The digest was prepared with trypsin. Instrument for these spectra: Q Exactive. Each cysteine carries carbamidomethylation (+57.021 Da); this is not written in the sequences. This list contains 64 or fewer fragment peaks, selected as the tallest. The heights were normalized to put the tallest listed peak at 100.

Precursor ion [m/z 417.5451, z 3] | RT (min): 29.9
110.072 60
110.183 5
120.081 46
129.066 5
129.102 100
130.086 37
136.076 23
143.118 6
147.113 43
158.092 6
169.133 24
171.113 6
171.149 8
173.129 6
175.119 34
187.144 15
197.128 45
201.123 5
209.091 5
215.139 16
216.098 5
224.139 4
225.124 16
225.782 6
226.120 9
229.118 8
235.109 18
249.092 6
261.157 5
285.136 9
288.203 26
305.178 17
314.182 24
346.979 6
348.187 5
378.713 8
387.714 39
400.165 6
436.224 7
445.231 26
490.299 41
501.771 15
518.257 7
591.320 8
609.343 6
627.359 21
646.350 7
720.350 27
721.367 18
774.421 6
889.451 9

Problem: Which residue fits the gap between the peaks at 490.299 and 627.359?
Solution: With a residue mass of 137.059, histidine (H) matches the gap of 137.060.

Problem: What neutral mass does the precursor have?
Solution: Mass (neutral) 1249.613 Da, computed as (m/z − 1.00728) × 3.

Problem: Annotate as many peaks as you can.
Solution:
mz,ion
147.113,y(1)
490.299,y(4)
627.359,y(5)
314.182,y(5)(2+)
774.421,y(6)
387.714,y(6)(2+)
889.451,y(7)
445.231,y(7)(2+)
501.771,y(8)(2+)
249.092,b(2)
129.102,y(1)-H2O
130.086,y(1)-NH3
609.343,y(5)-H2O
305.178,y(5)-H2O(2+)
378.713,y(6)-H2O(2+)
436.224,y(7)-H2O(2+)
187.144,TL-CO internal
197.128,TL-H2O internal
201.123,LD-CO internal
215.139,TL internal
216.098,TN internal
229.118,LD internal
285.136,FH internal
110.072,Imm-H
120.081,Imm-F

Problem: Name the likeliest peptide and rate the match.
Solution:
1. M(+15.99)TLDFHTNKK	0.99

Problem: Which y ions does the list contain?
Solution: y1, y4, y5, y6, y7 and y8.

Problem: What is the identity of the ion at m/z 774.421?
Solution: m/z 774.421: y(6), the last 6 residues (FHTNKK), charge 1+.